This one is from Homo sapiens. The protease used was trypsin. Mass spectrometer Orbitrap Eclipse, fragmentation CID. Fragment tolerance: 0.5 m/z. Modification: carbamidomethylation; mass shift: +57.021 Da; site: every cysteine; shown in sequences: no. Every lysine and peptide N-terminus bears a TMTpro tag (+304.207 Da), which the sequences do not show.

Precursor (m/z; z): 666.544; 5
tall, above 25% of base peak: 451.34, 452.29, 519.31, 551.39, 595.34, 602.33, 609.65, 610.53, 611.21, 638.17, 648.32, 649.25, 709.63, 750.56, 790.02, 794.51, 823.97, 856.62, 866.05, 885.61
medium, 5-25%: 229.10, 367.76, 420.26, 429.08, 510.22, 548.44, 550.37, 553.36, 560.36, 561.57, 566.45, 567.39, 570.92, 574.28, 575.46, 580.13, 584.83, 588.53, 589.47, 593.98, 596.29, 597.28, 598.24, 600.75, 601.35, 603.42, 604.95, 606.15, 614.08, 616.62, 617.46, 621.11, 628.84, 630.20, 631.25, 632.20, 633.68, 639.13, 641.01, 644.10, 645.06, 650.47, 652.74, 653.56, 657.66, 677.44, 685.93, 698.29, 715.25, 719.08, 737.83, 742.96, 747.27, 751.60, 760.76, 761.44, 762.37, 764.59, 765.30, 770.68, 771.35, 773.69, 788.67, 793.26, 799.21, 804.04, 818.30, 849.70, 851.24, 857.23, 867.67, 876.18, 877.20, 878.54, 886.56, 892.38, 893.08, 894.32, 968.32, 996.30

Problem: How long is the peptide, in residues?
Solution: The peptide has 28 residues.

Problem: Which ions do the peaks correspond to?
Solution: 597.28 = y6; 709.63 = y14++; 773.69 = y15++; 677.44 = y19+++; 794.51 = y22+++; 548.44 = b2; 649.25 = b3; 593.98 = b8++; 685.93 = b10++; 750.56 = b11++; 638.17 = b14+++; 866.05 = b21+++; 968.32 = b24+++; 598.24 = y6 isotope

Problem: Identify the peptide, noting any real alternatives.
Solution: NETLDATHLAEFHQIEGVVADHGLTLGH
Confidence in the match: 99%

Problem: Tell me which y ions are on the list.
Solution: y6, y14, y15, y19 and y22.

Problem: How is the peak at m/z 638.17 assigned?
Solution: m/z 638.17 is assigned as b14+++, that is, the first 14 residues (NETLDATHLAEFHQ), charge 3+.

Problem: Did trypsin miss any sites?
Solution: No.